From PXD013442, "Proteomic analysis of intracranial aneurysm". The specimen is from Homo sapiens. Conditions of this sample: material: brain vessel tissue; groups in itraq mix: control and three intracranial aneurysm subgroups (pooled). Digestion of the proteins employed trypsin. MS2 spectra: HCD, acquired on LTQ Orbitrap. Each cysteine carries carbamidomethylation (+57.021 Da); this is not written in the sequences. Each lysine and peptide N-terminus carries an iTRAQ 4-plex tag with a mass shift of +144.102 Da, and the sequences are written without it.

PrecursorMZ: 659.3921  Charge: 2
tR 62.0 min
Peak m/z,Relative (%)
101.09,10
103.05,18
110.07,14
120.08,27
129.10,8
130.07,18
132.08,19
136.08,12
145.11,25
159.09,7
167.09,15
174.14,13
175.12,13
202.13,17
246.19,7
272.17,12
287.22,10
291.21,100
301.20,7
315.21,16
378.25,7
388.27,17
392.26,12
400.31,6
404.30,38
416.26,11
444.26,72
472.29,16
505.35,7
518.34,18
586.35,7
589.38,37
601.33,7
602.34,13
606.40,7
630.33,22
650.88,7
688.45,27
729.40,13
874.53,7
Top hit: GLEWVANIK (0.99)
PTMs: only the fixed ones
Precursor mass error: +0.0 ppm
Share of listed intensity explained: 63%
Backbone bonds with an ion: 8 of 8
Protein match: Immunoglobulin heavy variable 3-7 (IGHV3-7, P01780)
Taxon: Homo sapiens
Measured neutral mass: 1316.770 Da
Order not fixed by the main ion series: none
Fragment matches:
y1 +K: 291.21
y2 +I: 404.30
y3 +N: 518.34
y4 +A: 589.38
y5 +V: 688.45
y6 +W: 874.53
b1 +G: 202.13
b2 +L: 315.21
b3 +E: 444.26
b4 +W: 630.33
b5 +V: 729.40
a1: 174.14
a2: 287.22
a3: 416.26
a4: 602.34
precursor-NH3^2: 650.88
immonium W: 159.09
whole tag: 145.11